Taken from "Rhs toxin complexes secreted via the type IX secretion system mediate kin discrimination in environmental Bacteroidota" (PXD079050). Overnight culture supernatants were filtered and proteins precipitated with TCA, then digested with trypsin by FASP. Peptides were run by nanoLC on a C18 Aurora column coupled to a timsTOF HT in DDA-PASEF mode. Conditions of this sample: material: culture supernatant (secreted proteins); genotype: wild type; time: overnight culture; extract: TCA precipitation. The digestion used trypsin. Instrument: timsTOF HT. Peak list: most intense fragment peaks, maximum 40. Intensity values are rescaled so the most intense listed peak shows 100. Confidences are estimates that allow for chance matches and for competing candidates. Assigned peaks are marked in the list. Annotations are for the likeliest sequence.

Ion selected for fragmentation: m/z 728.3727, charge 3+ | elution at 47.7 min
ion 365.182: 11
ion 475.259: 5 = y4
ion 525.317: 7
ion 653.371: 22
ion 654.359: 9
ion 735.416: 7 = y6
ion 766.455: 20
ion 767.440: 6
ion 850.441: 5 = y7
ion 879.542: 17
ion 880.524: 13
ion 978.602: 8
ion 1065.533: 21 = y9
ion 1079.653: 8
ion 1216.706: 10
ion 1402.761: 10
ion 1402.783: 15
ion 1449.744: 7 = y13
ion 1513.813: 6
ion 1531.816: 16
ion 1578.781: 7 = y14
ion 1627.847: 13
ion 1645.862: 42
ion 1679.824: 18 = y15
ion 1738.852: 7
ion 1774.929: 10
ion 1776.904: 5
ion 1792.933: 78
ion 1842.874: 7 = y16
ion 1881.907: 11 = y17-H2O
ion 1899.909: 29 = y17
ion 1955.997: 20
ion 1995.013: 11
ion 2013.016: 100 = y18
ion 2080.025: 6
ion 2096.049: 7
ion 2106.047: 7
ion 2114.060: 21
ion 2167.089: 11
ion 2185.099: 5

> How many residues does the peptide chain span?
The peptide has 20 residues.

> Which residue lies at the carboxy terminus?
Residue: arginine (R).

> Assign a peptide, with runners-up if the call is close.
GILGYTEDAVVSQDFIGDKR
Confidence: 99%

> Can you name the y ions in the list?
y4, y6, y7, y9, y13, y14, y15, y16, y17 and y18.